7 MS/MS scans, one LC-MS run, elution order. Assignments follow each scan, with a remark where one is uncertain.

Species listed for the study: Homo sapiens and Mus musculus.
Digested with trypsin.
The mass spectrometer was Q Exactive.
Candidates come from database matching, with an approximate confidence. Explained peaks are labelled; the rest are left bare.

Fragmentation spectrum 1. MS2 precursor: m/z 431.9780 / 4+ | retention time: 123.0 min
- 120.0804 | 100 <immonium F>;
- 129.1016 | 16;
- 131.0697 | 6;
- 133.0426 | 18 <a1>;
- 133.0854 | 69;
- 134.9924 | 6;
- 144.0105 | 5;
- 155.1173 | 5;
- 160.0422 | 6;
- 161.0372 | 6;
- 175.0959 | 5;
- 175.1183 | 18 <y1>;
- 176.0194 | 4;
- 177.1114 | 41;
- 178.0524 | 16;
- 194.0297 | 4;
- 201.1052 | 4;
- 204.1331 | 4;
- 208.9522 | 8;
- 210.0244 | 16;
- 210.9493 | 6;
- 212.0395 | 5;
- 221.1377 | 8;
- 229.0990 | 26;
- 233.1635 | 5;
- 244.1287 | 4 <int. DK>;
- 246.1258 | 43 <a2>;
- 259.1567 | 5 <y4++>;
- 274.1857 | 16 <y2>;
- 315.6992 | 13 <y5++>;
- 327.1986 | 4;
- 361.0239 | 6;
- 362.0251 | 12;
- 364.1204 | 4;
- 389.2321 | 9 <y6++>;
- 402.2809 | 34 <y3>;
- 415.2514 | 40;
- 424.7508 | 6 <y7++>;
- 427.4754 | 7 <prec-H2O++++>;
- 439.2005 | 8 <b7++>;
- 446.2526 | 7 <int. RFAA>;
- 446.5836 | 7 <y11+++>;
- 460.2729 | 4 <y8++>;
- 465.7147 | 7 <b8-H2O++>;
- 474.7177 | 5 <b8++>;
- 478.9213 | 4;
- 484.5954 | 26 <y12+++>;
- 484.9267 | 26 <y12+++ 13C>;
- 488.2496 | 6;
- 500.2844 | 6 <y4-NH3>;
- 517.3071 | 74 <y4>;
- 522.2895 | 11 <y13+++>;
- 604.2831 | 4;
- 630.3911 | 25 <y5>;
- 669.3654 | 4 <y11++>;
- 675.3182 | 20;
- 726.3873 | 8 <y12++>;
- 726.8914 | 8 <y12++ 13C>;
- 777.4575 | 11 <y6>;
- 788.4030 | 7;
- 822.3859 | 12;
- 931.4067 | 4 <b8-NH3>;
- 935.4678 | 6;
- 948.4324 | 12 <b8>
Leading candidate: C[Carbamidomethyl]LNN[Deamidated]RFAAFIDKVR - 0.75; else C[Carbamidomethyl]LN[Deamidated]NRFAAFIDKVR - 0.20
These differ only in where the modification sits.

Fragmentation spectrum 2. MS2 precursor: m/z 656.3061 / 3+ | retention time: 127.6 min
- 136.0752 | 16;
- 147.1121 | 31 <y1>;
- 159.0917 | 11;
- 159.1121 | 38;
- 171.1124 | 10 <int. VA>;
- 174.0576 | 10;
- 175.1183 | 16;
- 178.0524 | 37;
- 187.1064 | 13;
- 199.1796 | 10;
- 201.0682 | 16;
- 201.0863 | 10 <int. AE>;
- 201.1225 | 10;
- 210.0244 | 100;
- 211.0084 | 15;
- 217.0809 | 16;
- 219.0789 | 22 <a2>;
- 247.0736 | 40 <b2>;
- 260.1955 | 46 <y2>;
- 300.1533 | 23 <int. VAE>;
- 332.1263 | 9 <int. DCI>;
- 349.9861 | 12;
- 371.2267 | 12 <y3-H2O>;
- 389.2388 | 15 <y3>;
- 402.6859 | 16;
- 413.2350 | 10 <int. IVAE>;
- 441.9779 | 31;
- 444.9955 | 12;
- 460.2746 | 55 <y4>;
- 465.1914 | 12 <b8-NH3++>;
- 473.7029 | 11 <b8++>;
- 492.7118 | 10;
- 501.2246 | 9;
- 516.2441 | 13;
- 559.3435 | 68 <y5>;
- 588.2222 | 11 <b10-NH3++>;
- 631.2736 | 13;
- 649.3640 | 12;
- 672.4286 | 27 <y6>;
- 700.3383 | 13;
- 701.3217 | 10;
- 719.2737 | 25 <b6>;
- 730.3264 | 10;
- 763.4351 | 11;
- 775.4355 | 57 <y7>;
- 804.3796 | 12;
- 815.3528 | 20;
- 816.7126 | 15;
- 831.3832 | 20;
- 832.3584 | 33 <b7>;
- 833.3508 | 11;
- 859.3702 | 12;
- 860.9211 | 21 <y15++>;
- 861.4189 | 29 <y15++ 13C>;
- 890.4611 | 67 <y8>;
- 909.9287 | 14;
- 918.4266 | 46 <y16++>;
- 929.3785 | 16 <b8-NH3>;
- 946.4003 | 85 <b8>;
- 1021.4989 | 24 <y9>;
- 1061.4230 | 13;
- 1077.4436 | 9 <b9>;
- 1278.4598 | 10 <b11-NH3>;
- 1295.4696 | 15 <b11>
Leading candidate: MDNSRDLNMDCIVAEIK - 0.99
Monoisotopic mass: 1965.8958 Da | Matched intensity: 59% | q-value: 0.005

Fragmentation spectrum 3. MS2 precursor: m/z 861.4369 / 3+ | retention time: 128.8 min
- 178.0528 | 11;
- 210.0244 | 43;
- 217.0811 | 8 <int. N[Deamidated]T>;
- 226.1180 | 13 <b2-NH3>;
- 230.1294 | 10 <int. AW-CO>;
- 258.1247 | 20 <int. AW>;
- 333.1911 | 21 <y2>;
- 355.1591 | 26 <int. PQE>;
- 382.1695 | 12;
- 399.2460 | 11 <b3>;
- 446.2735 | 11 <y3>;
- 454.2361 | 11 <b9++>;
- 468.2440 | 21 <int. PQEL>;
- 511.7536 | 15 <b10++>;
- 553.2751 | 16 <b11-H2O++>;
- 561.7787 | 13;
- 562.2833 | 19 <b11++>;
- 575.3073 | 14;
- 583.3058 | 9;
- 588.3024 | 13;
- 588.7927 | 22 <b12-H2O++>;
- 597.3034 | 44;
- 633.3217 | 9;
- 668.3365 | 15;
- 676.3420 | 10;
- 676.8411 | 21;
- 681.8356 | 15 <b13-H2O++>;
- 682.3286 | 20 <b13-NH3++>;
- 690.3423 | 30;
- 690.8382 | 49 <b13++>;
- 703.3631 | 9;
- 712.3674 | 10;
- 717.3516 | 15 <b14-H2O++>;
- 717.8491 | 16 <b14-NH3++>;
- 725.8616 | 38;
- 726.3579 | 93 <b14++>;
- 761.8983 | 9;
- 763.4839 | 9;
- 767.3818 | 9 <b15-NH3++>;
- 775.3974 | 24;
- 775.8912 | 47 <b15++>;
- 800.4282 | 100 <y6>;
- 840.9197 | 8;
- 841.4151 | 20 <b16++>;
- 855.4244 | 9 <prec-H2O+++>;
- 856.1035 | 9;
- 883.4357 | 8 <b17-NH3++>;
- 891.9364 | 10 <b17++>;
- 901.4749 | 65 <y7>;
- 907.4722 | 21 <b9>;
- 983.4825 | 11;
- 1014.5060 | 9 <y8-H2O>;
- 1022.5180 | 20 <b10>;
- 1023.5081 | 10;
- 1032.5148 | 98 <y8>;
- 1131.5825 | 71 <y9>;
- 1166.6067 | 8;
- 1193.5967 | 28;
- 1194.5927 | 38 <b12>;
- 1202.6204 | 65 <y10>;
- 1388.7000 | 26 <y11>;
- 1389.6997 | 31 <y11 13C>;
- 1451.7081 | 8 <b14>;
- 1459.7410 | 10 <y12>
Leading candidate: KNRPPGAADN[Deamidated]TAWAVMTPQELWK - 0.80; else KNRPPGAADNTAWAVMTPQELWK with an M+1 precursor - 0.15
The extra dalton could be deamidation or an isotope peak.

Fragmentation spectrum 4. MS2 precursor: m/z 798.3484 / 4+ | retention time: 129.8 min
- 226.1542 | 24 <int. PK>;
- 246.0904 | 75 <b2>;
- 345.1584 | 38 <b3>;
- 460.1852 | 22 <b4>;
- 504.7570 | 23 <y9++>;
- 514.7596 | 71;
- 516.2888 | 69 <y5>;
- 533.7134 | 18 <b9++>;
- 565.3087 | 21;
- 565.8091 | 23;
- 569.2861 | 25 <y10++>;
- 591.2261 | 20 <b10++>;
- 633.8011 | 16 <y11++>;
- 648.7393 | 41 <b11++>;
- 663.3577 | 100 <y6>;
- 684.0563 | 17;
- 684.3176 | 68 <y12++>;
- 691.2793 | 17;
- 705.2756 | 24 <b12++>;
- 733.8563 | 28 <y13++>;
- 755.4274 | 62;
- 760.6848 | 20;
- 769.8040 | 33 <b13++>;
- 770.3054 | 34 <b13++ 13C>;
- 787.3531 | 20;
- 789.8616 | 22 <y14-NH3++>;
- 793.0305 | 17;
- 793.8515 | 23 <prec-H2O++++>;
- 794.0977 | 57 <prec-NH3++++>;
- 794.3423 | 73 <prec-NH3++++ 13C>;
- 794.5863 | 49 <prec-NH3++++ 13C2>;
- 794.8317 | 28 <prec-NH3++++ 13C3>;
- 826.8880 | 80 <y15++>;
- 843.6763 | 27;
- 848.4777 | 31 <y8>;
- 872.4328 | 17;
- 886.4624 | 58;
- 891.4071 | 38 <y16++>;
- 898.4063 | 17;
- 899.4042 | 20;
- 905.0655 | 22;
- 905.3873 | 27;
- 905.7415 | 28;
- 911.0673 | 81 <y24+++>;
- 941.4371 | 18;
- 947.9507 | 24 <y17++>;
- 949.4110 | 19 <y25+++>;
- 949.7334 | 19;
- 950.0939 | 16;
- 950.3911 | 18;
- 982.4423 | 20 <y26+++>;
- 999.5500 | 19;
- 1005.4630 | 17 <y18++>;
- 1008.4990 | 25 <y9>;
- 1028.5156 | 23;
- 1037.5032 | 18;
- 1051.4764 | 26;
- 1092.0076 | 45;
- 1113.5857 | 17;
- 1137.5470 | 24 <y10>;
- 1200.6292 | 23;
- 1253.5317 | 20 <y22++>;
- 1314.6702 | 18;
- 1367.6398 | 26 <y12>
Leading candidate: NMVDPKDIDDDLEGEVTEEC[Carbamidomethyl]GKFGAVNR and a potassium ion in place of a proton (+37.956 Da), position not fixed by the fragments - 0.90

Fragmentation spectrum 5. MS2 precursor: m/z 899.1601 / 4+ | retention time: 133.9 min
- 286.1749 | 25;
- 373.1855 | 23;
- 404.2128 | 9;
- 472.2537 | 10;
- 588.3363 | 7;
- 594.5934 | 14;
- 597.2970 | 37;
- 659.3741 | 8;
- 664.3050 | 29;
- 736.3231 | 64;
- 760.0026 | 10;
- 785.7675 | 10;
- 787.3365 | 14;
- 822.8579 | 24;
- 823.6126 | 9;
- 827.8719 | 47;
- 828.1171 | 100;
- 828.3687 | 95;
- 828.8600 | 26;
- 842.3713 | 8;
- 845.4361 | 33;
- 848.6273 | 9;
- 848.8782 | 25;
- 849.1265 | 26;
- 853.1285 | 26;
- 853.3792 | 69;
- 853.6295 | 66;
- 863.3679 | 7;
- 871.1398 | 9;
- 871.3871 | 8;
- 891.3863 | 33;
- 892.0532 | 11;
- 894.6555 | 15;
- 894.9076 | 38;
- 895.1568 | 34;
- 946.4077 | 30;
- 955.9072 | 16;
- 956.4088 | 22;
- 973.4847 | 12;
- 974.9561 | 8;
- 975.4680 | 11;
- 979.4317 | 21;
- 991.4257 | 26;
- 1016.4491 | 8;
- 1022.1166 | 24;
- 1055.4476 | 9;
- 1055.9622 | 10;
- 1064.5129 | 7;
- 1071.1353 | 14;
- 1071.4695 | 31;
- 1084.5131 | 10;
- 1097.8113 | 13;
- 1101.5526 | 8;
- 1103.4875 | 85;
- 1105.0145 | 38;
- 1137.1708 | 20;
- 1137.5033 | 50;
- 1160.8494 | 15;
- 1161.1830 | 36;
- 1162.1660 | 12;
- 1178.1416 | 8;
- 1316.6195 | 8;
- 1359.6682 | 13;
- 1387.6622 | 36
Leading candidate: unassigned

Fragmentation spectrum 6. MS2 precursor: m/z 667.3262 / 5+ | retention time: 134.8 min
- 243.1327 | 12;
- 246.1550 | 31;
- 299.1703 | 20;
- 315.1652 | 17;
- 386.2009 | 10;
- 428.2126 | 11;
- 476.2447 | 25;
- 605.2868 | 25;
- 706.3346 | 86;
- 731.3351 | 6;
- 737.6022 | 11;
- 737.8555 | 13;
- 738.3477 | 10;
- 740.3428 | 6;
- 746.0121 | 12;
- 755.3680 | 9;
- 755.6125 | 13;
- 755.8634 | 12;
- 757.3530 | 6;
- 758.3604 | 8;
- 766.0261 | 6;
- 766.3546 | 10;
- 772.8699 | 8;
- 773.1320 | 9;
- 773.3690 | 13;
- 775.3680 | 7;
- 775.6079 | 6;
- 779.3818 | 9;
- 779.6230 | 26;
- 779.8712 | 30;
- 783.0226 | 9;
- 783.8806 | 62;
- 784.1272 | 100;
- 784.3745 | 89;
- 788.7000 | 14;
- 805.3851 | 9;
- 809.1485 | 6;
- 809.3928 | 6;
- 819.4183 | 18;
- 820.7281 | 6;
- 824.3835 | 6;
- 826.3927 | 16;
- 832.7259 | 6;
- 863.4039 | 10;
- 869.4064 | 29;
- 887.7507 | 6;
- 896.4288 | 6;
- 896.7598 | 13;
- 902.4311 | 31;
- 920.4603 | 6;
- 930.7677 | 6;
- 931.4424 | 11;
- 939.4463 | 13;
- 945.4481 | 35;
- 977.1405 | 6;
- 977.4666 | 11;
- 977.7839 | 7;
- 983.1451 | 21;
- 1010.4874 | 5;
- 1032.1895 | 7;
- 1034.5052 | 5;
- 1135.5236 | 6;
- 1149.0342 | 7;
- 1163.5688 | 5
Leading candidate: no reliable match

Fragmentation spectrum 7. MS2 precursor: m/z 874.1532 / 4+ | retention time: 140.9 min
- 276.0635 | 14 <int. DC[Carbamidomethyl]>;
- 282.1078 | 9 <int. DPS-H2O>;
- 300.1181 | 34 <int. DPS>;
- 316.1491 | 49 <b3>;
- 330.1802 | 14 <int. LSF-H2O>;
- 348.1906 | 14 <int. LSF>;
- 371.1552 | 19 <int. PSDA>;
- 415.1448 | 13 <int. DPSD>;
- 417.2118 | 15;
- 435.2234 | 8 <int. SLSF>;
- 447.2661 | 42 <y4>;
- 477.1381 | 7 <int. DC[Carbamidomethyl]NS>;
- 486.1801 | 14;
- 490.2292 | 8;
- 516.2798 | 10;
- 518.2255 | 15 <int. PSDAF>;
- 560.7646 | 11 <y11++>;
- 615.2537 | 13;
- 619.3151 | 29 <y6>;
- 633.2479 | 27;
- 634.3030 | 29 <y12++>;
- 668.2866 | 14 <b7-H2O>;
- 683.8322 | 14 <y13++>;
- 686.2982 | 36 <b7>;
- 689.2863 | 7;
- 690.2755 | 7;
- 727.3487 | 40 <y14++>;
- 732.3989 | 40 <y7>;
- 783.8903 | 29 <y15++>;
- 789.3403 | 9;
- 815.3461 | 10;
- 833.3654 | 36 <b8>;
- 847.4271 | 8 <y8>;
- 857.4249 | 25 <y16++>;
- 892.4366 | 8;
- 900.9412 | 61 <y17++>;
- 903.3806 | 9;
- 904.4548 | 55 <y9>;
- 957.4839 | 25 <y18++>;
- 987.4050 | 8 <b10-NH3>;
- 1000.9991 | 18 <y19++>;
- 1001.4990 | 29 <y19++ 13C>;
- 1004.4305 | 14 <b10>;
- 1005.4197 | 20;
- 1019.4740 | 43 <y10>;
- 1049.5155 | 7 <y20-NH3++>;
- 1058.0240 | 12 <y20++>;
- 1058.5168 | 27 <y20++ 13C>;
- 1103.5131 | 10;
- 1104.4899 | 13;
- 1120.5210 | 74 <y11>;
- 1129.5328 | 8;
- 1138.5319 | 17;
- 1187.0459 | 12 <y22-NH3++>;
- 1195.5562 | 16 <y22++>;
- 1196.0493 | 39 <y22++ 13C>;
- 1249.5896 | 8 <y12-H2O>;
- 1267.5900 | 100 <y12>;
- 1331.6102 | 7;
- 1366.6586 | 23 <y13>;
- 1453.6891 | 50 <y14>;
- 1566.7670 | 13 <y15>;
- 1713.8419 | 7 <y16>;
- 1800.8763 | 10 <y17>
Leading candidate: SLDPSDAFNGVDC[Carbamidomethyl]NSLSFLSVFTDGDLGDSGKR with an M+1 precursor - 0.60; else SLDPSDAFNGVDC[Carbamidomethyl]N[Deamidated]SLSFLSVFTDGDLGDSGKR - 0.20; else SLDPSDAFN[Deamidated]GVDC[Carbamidomethyl]NSLSFLSVFTDGDLGDSGKR - 0.05